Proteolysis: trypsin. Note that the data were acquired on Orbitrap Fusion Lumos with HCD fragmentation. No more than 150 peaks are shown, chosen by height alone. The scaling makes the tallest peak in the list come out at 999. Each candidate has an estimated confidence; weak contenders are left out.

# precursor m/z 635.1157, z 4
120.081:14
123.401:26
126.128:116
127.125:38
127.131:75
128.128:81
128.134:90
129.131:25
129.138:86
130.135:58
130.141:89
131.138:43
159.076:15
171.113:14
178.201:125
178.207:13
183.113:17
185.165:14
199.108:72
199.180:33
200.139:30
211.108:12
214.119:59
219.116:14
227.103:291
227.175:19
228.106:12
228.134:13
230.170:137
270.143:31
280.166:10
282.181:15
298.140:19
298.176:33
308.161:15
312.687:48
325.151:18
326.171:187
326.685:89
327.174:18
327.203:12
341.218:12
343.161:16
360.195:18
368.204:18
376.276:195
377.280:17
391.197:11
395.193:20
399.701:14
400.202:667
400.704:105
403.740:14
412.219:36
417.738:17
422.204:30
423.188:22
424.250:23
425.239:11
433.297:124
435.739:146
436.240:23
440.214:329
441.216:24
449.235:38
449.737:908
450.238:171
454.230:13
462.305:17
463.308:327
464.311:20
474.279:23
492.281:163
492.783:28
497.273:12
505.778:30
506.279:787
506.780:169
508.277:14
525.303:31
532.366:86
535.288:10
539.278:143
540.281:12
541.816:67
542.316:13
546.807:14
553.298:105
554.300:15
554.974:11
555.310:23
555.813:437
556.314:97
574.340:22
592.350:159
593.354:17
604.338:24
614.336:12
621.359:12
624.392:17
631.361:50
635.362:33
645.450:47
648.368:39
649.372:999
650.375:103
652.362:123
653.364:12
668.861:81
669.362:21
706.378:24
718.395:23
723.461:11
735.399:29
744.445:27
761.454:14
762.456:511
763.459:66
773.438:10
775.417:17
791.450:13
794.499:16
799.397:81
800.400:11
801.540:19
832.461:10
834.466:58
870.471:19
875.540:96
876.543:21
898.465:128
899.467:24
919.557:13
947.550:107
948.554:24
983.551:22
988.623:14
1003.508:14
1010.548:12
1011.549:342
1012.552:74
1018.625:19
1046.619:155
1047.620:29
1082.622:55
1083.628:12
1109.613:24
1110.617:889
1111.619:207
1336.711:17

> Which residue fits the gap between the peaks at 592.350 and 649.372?
Observed 57.022, residue mass 57.021, matched to glycine (G).

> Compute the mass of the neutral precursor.
2536.434 Da, from (m/z − 1.00728) × 4.

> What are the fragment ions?
649.372 → y4
449.737 → b6++
1110.617 → b8
506.279 → b7++
400.202 → b5++
762.456 → y5
555.813 → b8++
1011.549 → b7
440.214 → internal PEVN
463.308 → y2
227.103 → internal PE
1111.619 → b8 iso1
376.276 → y1
326.171 → internal VPE
450.238 → b6++ iso1
506.780 → b7++ iso1
592.350 → y3
1046.619 → b8-CH4SO
539.278 → b3
230.170 → cleaved tag
898.465 → b6
652.362 → b4
126.128 → reporter ion
947.550 → b7-CH4SO
400.704 → b5++ iso1
553.298 → internal PEVNL
650.375 → y4 iso1
556.314 → b8++ iso1
875.540 → y6
128.134 → reporter ion
326.685 → b4++
130.141 → reporter ion
129.138 → reporter ion
128.128 → reporter ion
799.397 → b5
668.861 → b10++
127.131 → reporter ion
1012.552 → b7 iso1
199.108 → internal PE-CO
763.459 → y5 iso1
214.119 → internal VN
130.135 → reporter ion
834.466 → b6-CH4SO
1082.622 → a8
631.361 → y4-H2O
131.138 → reporter ion
127.125 → reporter ion
199.180 → internal LL-CO
270.143 → b3++
200.139 → internal NL-CO
1047.620 → b8-CH4SO iso1
735.399 → b5-CH4SO
744.445 → y5-H2O
129.131 → reporter ion
441.216 → internal PEVN iso1
899.467 → b6 iso1
948.554 → b7-CH4SO iso1
604.338 → b9++
424.250 → b2
718.395 → b11++
983.551 → a7
574.340 → y3-H2O
876.543 → y6 iso1
669.362 → b10++ iso1
464.311 → y2 iso1
870.471 → a6
227.175 → internal LL
327.174 → internal VPE iso1
360.195 → internal IM[+15.9949]V
325.151 → internal EVN-H2O
775.417 → b12++
593.354 → y3 iso1
377.280 → y1 iso1
1336.711 → b10
343.161 → internal EVN
554.300 → internal PEVNL iso1
308.161 → internal VPE-H2O
546.807 → b8-H2O++
988.623 → y7
171.113 → internal LG
228.134 → internal NL
540.281 → b3 iso1
327.203 → internal VNL
341.218 → internal NLL
653.364 → b4 iso1
1083.628 → a8 iso1
497.273 → b7-H2O++
228.106 → internal PE iso1
391.197 → b5-H2O++
425.239 → internal VPEV
800.400 → b5 iso1

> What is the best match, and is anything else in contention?
- [+229.1629]-GHDIM[+15.9949]VLVPEVNLLLGESK[+229.1629]: 99%

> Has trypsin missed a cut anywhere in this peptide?
It has none.

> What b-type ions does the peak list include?
b2, b3, b4, b5, b6, b7, b8, b9, b10, b11 and b12.

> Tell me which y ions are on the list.
y1, y2, y3, y4, y5, y6 and y7.

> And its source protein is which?
UDP-glucuronosyltransferase 1A6 (Ugt1a6, Q64435), residues 53 to 71 (shared; other genes: 1).